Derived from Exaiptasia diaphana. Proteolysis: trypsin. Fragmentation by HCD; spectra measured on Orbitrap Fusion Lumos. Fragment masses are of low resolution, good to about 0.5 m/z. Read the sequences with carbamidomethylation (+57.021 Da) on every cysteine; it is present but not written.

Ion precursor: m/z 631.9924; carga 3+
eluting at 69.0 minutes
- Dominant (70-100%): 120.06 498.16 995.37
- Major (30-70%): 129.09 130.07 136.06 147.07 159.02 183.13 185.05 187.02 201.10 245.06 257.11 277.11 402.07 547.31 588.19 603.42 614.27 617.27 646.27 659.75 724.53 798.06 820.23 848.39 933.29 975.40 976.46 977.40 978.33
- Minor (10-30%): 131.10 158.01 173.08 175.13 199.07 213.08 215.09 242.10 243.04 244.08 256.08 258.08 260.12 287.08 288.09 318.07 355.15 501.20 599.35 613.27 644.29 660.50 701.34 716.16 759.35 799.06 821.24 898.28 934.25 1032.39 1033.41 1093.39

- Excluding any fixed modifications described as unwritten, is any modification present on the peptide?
  No, none to report.

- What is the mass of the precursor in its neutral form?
  (m/z − 1.00728) × 3 = 1892.955 Da.

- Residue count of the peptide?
  It contains 17 residues.

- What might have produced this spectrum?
  EAVFEILNGTGPDKEFK, probability 99%

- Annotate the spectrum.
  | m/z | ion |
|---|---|
| 120.06 | immonium F |
| 798.06 | y14^2 |
| 724.53 | y13^2 |
| 129.09 | y1-H2O |
| 820.23 | y7 |
| 603.42 | y11^2 |
| 147.07 | y1 |
| 201.10 | b2 |
| 978.33 | y9 |
| 659.75 | y12^2 |
| 821.24 | y7 isotope |
| 173.08 | a2 |

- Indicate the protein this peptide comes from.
  Sulfide:quinone oxidoreductase, mitochondrial (A0A913XAE6), residues 257 to 273.

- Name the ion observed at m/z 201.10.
  m/z 201.10 is assigned as b2, that is, the first 2 residues (EA), charge 1+.

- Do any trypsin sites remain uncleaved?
  1, located after K14.

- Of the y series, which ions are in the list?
  y1, y7, y9, y11, y12, y13 and y14.